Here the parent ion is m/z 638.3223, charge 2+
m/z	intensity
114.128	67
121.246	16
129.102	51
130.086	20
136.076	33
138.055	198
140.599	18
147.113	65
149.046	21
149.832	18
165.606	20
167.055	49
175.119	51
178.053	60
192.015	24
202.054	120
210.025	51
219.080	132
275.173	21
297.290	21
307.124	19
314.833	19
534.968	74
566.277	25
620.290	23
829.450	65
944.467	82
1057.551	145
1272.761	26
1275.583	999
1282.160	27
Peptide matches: {"AM[Oxidation]LDAQNQLQK": "99%"}
Precursor mass error: +0.9 ppm; Intensity explained: 23%; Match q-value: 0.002; Measured neutral mass: 1274.630 Da; Peptide ends: one end was not made by the enzyme; Order not shown by the fragments: A1-M2, A5-L9
Peaks accounted for:
| m/z | ion |
|---|---|
| 129.10 | y(1)-18 |
| 130.09 | y(1)-17 |
| 147.11 | y(1) |
| 219.08 | b(2) |
| 275.17 | y(2) |
| 829.45 | y(7) |
| 944.47 | y(8) |
| 1057.55 | y(9) |

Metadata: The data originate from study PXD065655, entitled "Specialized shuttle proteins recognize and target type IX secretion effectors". organism=Flavobacterium johnsoniae. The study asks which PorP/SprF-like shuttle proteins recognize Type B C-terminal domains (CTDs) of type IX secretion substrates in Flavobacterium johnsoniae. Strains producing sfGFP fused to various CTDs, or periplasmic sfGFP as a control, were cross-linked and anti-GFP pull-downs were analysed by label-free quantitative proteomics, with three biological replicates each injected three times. The sample: strain: CJ1827 (streptomycin-resistant derivative of ATCC 17061); material: cell lysate; medium: Casitone Yeast Extract (CYE); extract: anti-GFP co-immunoprecipitation after DSSO cross-linking. The proteins had been digested by trypsin. These spectra were measured on Q Exactive Plus. Fragment peaks have been charge-reduced to 1+ wherever their charge could be determined.